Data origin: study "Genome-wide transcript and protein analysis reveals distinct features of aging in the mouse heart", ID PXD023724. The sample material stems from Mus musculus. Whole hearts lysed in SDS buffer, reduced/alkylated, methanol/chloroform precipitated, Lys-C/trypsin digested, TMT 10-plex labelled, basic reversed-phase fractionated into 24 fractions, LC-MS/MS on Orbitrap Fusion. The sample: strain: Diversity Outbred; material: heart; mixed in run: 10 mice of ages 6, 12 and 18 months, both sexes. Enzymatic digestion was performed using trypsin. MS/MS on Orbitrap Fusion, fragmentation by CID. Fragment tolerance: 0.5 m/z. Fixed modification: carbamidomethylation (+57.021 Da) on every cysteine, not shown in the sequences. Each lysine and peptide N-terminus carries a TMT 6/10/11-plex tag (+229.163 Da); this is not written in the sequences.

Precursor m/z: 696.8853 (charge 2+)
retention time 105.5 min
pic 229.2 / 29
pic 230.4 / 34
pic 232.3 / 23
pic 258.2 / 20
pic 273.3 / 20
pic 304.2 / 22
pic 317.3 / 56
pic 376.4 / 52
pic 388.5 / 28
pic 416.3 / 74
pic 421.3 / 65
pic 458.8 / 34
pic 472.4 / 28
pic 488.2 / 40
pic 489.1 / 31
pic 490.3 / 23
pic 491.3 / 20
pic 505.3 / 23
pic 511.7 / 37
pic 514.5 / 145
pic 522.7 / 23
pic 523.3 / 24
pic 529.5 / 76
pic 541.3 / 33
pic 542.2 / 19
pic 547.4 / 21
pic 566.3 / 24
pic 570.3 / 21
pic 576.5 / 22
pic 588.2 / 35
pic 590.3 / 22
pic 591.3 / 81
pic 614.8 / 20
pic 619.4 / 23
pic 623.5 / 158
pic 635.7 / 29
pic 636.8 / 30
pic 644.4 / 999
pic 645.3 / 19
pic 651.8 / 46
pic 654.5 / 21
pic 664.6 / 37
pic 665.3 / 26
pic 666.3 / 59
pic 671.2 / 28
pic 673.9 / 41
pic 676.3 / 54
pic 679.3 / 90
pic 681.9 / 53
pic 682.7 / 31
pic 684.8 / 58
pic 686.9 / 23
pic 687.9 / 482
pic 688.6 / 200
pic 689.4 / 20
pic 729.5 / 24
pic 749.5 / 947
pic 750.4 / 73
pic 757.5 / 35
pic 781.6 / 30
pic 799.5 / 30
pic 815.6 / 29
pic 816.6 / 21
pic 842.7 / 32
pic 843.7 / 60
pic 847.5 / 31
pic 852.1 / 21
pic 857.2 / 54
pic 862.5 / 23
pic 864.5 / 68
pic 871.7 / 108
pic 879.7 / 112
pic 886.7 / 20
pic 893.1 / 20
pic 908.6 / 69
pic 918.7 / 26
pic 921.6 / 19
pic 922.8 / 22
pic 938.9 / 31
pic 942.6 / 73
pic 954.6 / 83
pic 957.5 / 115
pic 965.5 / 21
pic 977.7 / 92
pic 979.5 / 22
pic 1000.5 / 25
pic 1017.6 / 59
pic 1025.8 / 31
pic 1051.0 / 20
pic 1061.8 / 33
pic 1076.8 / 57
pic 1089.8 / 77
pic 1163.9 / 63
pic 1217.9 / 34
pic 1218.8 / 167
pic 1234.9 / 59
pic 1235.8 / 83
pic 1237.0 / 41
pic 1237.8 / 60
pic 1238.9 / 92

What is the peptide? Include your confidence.
SVLDLNAFER
Probability: 0.99
Close rivals: -

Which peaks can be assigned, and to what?
304.2 [y_2+], 749.5 [y_6+], 864.5 [y_7+], 977.7 [y_8+], 1076.8 [y_9+], 317.3 [b_1+], 416.3 [b_2+], 529.5 [b_3+], 644.4 [b_4+], 757.5 [b_5+], 871.7 [b_6+], 942.6 [b_7+], 1089.8 [b_8+], 1218.8 [b_9+], 505.3 [y_4-NH3+], 619.4 [y_5-NH3+], 847.5 [y_7-NH3+], 388.5 [a_2+], 687.9 [prec-H2O++], 645.3 [b_4+ isotope], 750.4 [y_6+ isotope]

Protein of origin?
Ryanodine receptor 1 (Ryr1, E9PZQ0), residues 3843 to 3852; the same sequence is also encoded elsewhere (other genes: 2).

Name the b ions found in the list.
b1, b2, b3, b4, b5, b6, b7, b8 and b9.